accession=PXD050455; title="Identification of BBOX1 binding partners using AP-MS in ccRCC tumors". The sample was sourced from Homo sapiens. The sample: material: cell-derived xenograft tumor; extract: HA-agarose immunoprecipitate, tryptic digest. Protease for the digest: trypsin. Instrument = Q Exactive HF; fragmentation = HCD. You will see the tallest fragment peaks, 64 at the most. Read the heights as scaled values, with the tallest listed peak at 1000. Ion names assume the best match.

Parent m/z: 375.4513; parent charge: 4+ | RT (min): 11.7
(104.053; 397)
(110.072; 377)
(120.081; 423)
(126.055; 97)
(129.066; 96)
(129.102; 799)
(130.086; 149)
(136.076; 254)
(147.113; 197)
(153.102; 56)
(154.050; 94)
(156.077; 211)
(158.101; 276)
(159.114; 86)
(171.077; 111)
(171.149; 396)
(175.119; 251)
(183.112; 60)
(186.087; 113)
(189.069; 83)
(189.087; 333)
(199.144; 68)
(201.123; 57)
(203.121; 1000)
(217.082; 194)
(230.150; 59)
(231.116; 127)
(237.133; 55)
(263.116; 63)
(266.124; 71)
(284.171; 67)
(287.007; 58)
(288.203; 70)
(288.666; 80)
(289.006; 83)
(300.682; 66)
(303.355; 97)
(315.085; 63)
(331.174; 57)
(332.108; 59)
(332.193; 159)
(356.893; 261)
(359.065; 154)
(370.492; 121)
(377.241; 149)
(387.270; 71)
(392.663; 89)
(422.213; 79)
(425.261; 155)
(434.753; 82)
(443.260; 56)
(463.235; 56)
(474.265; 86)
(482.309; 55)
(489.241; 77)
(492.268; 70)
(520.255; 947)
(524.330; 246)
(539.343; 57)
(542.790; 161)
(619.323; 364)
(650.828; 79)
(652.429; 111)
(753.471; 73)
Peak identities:
m/z 156.077: y1 +H
m/z 425.261: y3 +LR
m/z 524.330: y4 +V
m/z 652.429: y5 +K
m/z 753.471: y6 +T
m/z 377.241: y6^2
m/z 434.753: y7^2 +D
m/z 492.268: y8^2 +N(+0.98)
m/z 542.790: y9^2 +T
m/z 650.828: y11^2 +SE
m/z 199.144: b2 +VV
m/z 171.149: a2
m/z 110.072: H immonium
Candidates:
  VVSETN(+0.98)DTKVLRH - secure, 98%
Modified residues: deamidation on N6
Chemical formula: C63H107N19O23
Theoretical neutral mass: 1497.7787 Da
Mass error: -1.7 ppm
Bond coverage: 9 of 12
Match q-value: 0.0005
Protein: Keratin, type I cytoskeletal 18 (KRT18, P05783)
Location: 418-430
Species: Homo sapiens